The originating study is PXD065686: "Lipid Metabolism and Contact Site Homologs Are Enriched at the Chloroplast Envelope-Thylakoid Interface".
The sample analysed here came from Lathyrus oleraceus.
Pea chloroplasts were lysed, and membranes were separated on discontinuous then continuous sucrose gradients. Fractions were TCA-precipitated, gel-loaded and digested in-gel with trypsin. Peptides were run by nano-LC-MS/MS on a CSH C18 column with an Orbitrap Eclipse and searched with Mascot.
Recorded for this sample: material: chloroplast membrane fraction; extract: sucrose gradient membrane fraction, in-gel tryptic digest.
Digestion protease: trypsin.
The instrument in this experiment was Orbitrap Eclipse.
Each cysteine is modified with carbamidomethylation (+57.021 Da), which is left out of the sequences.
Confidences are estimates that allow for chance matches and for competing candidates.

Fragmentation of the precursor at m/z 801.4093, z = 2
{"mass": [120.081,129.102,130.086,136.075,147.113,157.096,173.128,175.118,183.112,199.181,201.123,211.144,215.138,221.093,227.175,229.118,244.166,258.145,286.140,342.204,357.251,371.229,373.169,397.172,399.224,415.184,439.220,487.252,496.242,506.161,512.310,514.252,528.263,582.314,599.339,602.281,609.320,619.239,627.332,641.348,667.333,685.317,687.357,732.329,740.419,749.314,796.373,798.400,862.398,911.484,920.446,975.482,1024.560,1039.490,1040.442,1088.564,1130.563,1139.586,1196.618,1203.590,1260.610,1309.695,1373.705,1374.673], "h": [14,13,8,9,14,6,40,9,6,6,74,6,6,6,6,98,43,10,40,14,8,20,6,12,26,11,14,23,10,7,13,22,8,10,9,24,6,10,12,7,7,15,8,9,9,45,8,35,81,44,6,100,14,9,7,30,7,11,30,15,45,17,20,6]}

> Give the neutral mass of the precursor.
Multiplying (m/z − 1.00728) by 2 gives a neutral mass of 1600.804 Da.

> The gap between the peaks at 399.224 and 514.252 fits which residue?
gap=115.028; residue=aspartate (D); residue mass=115.027

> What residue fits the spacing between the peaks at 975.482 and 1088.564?
The separation is 113.082, consistent with leucine or isoleucine (L/I) at residue mass 113.084.

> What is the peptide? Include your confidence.
  VELGDILLM[Oxidation]DGGEPK - almost certain

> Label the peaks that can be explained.
129.102 y1-H2O
130.086 y1-NH3
147.113 y1
199.181 internal IL-CO
201.123 a2
227.175 internal IL
229.118 b2
244.166 y2
286.140 internal LGD
342.204 b3
371.229 a4
399.224 b4
415.184 internal ELGD
487.252 y5
496.242 b5-H2O
514.252 b5
599.339 a6
602.281 y6
609.320 b6-H2O
627.332 b6
685.317 y7-CH4SO
687.357 y13^2+
740.419 b7
749.314 y7
798.400 y8-CH4SO
862.398 y8
911.484 y9-CH4SO
975.482 y9
1088.564 y10
1196.618 y12-CH4SO
1203.590 y11
1260.610 y12
1309.695 y13-CH4SO
1373.705 y13

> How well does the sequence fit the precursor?
Since the calculated m/z is 801.4082, the error works out to +1.4 ppm.

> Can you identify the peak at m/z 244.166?
The identity of the m/z 244.166 peak is y2: the last 2 residues (PK), charge 1+.

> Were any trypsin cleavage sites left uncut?
No.